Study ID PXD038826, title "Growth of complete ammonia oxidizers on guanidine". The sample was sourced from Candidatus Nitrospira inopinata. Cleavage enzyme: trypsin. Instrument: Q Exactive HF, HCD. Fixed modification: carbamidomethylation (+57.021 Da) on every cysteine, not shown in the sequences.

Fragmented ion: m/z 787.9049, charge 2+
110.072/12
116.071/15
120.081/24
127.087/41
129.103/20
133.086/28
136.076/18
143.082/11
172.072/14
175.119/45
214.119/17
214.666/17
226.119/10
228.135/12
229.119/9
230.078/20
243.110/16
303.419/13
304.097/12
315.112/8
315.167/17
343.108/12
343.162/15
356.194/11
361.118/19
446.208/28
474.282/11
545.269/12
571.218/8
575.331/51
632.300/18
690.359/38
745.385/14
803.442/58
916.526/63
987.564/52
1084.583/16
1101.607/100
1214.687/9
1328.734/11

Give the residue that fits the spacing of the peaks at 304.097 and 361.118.
The separation is 57.021, consistent with glycine (G) at residue mass 57.021.

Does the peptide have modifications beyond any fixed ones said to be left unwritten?
Yep: deamidation on N2.

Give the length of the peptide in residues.
Its length is 14 residues.

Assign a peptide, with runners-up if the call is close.
MN(deam)GGINALLDTWIR (confidence 99%)

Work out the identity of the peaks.
y9: 1101.607
y7: 916.526
y6: 803.442
y8: 987.564
y4: 575.331
y1: 175.119
y5: 690.359
internal N(deam)GG: 230.078
b4: 361.118
y9-NH3: 1084.583
internal N(deam)GGI: 343.162
b3: 304.097
internal IN: 228.135
b4-H2O: 343.108
y12: 1328.734
internal GINA: 356.194
y3: 474.282
internal LD: 229.119
y10: 1214.687
b6-NH3: 571.218